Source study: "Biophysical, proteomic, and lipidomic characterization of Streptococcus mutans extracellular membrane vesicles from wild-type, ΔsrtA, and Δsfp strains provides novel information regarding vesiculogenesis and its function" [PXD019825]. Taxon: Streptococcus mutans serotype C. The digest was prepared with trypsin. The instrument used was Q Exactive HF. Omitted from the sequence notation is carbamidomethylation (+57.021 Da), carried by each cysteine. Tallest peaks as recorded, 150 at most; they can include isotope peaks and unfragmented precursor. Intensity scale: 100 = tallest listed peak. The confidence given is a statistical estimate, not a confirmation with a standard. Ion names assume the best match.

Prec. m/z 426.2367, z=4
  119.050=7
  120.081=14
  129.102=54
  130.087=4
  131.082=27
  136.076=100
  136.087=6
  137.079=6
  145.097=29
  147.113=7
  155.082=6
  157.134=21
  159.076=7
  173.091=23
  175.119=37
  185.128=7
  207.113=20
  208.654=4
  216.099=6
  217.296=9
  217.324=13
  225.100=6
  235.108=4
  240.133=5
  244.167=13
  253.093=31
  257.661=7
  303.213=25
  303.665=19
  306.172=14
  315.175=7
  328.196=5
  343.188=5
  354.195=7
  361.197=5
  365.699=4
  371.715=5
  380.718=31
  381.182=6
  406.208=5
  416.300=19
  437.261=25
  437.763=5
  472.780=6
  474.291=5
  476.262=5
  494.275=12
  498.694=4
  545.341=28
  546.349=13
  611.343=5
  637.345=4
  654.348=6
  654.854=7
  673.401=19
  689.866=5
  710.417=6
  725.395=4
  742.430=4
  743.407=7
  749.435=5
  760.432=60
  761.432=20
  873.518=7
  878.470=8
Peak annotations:
imm Y	136.076
y(6)	760.432
y(1)	175.119
b(2)	253.093
y(6)++	380.718
internal TA-CO	145.097
y(4)	545.341
y(2)	303.213
y(7)++	437.261
internal TA	173.091
internal AL-CO	157.134
y(6) 13C	761.432
y(5)	673.401
y(3)	416.300
y(4) 13C	546.349
b(4)	494.275
y(7)	873.518
internal AL	185.128
y(6)-NH3	743.407
imm Y 13C	137.079
y(8)++	472.780
internal SQ	216.099
a(2)	225.100
internal TA-H2O	155.082
b(4)-H2O	476.262
y(7)++ 13C	437.763
y(6)-H2O++	371.715
y(5)-H2O++	328.196
b(7)-H2O++	406.208
y(6)-H2O	742.430
y(3)++	208.654
Candidate: DHKLYTALSQEIKR [almost certain, 99%]
Mods: none
Elemental formula: C75H124N22O23
Calculated mass: 1700.9210 Da
Precursor mass error: -1.9 ppm
Intensity explained: 64%
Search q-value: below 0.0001
Source protein: Phosphoesterase (SMU_1716c, Q8DSQ7)
Position in protein: 159-172
Observed mass: 1700.918 Da
Stretches of unproven order: D1-H2, K3-L4, Y5-T6